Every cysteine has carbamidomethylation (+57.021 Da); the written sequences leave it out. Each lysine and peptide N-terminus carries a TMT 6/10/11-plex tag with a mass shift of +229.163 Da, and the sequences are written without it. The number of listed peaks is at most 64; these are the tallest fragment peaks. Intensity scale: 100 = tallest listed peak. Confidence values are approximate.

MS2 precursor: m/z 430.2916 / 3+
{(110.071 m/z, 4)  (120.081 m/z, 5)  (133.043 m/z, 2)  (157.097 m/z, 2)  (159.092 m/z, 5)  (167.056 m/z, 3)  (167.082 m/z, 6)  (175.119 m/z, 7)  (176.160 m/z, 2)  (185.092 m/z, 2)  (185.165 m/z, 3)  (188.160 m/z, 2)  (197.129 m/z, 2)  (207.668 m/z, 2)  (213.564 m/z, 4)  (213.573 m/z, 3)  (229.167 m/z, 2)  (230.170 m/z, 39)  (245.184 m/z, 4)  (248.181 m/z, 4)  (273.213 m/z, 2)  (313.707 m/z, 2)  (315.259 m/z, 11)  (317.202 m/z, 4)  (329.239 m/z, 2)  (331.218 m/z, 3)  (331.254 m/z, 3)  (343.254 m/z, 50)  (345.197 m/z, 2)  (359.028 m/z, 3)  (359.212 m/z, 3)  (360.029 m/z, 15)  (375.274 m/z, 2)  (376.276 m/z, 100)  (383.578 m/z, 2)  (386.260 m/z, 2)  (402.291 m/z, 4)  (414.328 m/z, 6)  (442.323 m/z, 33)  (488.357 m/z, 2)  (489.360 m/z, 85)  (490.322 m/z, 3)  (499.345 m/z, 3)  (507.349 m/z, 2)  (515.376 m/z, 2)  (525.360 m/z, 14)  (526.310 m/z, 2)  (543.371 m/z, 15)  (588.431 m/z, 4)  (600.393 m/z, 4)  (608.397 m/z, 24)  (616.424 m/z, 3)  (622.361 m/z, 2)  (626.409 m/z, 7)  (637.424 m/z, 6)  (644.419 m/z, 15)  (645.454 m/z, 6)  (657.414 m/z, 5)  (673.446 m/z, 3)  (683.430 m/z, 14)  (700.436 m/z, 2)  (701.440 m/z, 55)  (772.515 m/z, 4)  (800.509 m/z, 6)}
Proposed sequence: LVTTGVLK, 0.90
Modified residues: only the fixed ones; Formula: C54[13C]8H111N11[15N]2O15; Theoretical neutral mass: 1287.8532 Da; Intensity explained: 75%; Order taken from the database: none
Assignments: y1 (376.28), y2 (489.36), y2²⁺ (245.18), y3 (588.43), y4 (645.45), b1 (343.25), b2 (442.32), b3 (543.37), b4 (644.42), b5 (701.44), b6 (800.51), b3-H2O (525.36), b4-H2O (626.41), b5-H2O (683.43), a1 (315.26), a2 (414.33), a3 (515.38), a4 (616.42), a5 (673.45), a6 (772.52), internal GV (157.10), cleaved tag (230.17)

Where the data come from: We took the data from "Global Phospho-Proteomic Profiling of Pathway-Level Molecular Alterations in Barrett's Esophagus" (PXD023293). The biological source of the sample is Homo sapiens. Experimental condition: material: esophageal biopsy; multiplexed: Barrett's esophagus, paired adjacent normal and non-Barrett's control biopsies. The peptides result from digestion with trypsin. Measurements were performed with Q Exactive HF-X as the instrument. Charge deconvolution was applied to those fragments whose charge was readable.